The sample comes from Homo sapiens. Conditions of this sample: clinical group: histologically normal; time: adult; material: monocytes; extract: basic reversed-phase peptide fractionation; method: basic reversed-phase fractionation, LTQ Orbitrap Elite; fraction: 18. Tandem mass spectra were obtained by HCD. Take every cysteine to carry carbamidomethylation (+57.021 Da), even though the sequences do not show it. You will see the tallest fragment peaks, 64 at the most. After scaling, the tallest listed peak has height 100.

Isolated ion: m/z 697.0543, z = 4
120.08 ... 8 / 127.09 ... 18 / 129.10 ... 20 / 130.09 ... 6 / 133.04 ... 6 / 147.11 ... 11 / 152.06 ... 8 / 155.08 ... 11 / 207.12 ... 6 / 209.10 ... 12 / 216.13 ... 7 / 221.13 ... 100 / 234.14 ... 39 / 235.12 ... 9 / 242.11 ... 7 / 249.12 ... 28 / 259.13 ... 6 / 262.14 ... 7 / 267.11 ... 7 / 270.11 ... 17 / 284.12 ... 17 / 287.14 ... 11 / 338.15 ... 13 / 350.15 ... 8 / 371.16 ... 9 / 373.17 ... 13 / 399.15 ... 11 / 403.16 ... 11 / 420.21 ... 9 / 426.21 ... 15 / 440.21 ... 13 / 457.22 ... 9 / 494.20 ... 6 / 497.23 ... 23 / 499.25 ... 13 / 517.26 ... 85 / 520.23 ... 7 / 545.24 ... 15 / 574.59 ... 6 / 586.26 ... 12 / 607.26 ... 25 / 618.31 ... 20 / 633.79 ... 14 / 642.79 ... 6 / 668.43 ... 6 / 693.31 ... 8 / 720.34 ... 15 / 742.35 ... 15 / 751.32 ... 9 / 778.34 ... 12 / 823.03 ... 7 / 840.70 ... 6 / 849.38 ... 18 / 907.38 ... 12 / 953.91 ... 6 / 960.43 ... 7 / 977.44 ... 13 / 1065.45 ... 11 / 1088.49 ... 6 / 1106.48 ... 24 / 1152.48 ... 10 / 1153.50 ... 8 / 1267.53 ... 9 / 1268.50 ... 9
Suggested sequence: TFAHEVGHNFGSPHDSGTECTPGESK (confidence 0.99)
PTMs: only the fixed ones | Molecular formula: C117H169N35O43S | Theoretical neutral mass: 2784.1834 Da | Precursor mass error: +1.7 ppm | Intensity explained: 70% | Protein match: Disintegrin and metalloproteinase domain-containing protein 10 (ADAM10, O14672) | Protein positions: 380-405 | Precursor neutral mass: 2784.188 Da
Marked peaks:
  120.08 imm. F
  127.09 int. PG-CO
  129.10 y(1)-H2O
  130.09 y(1)-NH3
  133.04 imm. C(cam)
  147.11 y(1)
  155.08 int. PG
  207.12 int. PH-CO
  209.10 int. AH
  216.13 y(2)-H2O
  221.13 a(2)
  234.14 y(2)
  235.12 int. PH
  242.11 int. GSP
  249.12 b(2)
  259.13 y(5)++
  267.11 int. HE
  284.12 int. PGE
  338.15 int. AHE
  350.15 int. PHD
  371.16 int. PGES
  420.21 y(4)
  440.21 b(8)++
  457.22 b(4)
  494.20 int. PHDSG
  497.23 b(9)++
  499.25 y(5)-H2O
  517.26 y(5)
  545.24 b(15)+++
  586.26 b(5)
  618.31 y(6)
  633.79 b(12)-H2O++
  642.79 b(12)++
  742.35 b(7)
  751.32 y(14)++
  778.34 y(7)
  907.38 y(8)
  1065.45 y(10)
  1152.48 y(11)